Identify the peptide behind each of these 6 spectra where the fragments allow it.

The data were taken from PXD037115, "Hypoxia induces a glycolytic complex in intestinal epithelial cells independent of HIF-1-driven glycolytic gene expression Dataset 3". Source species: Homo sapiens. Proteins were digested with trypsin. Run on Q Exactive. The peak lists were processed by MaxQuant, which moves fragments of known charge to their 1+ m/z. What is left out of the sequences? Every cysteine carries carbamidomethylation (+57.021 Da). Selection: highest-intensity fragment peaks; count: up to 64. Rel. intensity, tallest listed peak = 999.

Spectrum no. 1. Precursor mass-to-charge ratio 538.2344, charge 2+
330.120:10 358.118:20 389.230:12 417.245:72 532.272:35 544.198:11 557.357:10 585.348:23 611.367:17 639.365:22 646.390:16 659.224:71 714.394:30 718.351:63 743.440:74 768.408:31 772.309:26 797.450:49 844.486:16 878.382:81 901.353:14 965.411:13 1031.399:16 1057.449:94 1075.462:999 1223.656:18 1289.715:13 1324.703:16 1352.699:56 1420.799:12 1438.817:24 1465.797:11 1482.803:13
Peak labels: y3 417.25, y4 532.27, y5 718.35, y6 878.38, b3 358.12, b4 544.20, b5 659.22, b6 772.31, b7 901.35, a3 330.12, parent 1075.46
Top hit: QS[Dehydrated]CWDLER [75%] / none of these [25%]

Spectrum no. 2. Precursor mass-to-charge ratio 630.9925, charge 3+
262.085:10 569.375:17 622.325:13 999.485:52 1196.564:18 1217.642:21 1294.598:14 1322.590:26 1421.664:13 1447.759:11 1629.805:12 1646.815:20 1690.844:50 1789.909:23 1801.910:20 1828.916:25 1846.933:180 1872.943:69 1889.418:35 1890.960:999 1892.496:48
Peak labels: y5 569.38, y15 1690.84, y16 1789.91, b12 1322.59, b13 1421.66, a12 1294.60, parent 1890.96
Top hit: TVNELQNLTAAEVVVPR and a calcium ion in place of two protons (+37.947 Da), position not fixed by the fragments [40%] / none of these [60%]

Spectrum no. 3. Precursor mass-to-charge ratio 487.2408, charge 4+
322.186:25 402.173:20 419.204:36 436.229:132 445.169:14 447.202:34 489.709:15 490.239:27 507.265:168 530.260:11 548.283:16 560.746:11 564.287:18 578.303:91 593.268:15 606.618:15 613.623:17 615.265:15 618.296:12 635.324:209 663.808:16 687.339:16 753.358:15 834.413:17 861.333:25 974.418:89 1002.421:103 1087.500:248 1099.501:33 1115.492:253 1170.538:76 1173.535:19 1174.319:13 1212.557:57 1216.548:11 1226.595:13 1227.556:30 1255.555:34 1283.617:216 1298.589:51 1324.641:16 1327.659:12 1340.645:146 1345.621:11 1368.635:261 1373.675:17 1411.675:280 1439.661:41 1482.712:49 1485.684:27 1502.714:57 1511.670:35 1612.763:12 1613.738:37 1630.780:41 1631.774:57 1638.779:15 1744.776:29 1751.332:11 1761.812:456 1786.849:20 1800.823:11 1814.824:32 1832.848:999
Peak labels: no ion series assigned
Top hit: unknown

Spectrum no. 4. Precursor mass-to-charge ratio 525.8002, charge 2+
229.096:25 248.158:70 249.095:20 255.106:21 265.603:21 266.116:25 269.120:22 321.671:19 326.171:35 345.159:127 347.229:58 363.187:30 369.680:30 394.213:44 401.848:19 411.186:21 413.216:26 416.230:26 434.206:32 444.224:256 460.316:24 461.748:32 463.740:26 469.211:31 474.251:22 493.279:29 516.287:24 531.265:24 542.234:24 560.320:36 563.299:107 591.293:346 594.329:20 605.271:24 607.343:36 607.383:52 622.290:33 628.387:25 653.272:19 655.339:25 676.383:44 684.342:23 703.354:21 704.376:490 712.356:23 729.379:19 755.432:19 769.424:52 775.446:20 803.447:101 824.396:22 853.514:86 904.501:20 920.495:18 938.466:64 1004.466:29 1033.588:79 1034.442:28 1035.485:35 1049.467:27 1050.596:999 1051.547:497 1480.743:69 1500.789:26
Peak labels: y2 248.16, y3 347.23, y4 460.32, y5 607.38, y7 853.51, b3 345.16, b4 444.22, b5 591.29, b6 704.38, b7 803.45, b8 904.50, a4 416.23, a5 563.30, a6 676.38, a7 775.45, parent 1050.60, int FVF 394.21
Top hit: QS[Dehydrated]FVFIVTK [85%] / none of these [15%]
Protein match: Phosphopantothenate--cysteine ligase (PPCS, Q9HAB8)

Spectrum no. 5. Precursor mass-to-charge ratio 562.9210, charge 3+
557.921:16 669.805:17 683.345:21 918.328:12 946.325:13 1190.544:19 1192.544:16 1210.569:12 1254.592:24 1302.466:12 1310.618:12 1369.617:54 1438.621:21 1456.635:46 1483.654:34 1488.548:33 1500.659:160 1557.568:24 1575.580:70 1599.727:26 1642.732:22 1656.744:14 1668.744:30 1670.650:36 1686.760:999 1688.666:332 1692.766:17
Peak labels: y12 1369.62, y13 1500.66, y14 1599.73, y13-17 1483.65, parent 1686.76
Top hit: SVMDATQIAGLNCLR with a calcium ion in place of two protons (+37.947 Da); the site is not settled [35%] / none of these [65%]

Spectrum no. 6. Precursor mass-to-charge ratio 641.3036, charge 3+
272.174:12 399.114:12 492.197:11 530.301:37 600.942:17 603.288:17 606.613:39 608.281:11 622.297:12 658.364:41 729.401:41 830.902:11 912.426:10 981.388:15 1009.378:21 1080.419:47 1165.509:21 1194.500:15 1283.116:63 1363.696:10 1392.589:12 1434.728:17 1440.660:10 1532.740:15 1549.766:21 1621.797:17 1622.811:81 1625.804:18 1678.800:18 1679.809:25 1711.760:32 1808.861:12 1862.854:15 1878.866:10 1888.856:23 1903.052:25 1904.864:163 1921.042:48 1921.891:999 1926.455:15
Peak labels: y5 530.30, y6 658.36, y7 729.40, y13 1363.70, y14 1434.73, y15 1549.77, y16 1678.80, y17^3+ 603.29, b9 1009.38, b10 1080.42, b13 1392.59, y15-17 1532.74, y16-18^2+ 830.90, a9 981.39, parent 1921.89, y16 M+1 1679.81
Top hit: NEEDAAELVALAQAVNAR + a calcium ion in place of two protons (+37.947 Da) (site open) [40%] / none of these [60%]